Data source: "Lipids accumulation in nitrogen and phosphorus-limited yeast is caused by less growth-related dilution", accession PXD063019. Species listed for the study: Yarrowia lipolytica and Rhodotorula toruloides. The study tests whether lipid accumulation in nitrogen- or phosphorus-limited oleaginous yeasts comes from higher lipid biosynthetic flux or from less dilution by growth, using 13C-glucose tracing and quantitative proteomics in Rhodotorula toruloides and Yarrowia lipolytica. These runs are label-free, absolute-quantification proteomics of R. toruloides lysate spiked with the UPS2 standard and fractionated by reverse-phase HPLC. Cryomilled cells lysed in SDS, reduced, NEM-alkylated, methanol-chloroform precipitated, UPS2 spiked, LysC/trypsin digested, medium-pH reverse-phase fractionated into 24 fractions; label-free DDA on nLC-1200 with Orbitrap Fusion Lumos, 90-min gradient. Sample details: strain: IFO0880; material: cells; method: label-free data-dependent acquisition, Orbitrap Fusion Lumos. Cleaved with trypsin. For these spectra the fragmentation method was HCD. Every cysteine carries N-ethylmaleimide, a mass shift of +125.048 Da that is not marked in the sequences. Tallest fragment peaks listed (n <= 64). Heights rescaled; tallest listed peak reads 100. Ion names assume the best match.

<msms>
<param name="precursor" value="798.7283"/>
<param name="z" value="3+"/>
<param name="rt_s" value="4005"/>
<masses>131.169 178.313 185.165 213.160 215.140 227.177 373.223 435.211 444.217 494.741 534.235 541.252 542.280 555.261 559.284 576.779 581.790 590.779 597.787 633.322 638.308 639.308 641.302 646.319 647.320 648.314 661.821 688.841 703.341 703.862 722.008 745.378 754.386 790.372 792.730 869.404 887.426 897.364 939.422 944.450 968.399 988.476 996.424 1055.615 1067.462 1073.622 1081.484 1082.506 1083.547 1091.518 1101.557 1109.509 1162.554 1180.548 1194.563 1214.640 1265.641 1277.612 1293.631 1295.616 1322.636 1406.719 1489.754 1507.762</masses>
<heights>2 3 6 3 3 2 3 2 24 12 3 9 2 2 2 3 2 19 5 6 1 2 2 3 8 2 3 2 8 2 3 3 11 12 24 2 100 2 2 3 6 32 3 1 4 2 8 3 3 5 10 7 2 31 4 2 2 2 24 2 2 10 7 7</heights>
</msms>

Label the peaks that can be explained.
* 185.165 = a2
* 213.160 = b2
* 215.140 = LT internal
* 227.177 = LL internal
* 373.223 = y3
* 435.211 = y9-H2O^2+
* 444.217 = y9^2+
* 494.741 = y10^2+
* 542.280 = y11-H2O^2+
* 555.261 = b11^2+
* 559.284 = y5
* 590.779 = b12^2+
* 646.319 = y6
* 647.320 = b13^2+
* 703.341 = y7
* 703.862 = b14^2+
* 745.378 = b15-H2O^2+
* 754.386 = b15^2+
* 790.372 = y8
* 792.730 = parent-H2O^3+
* 887.426 = y9
* 988.476 = y10
* 996.424 = b10
* 1082.506 = y22-H2O^2+
* 1083.547 = y11-H2O
* 1091.518 = y22^2+
* 1101.557 = y11
* 1109.509 = b11
* 1180.548 = b12
* 1214.640 = y12
* 1265.641 = a13
* 1293.631 = b13
* 1406.719 = b14
* 1489.754 = b15-H2O
* 1507.762 = b15

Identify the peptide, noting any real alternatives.
IVGMNDHGDGLALLTPSGSDAPTR
Confidence: confident

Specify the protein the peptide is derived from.
Large ribosomal subunit protein eL42 (FGENESH: predicted gene_12.275, A0A0K3CKR0, Rhodotorula toruloides), residues 323 to 346 (shared; other genes: 2).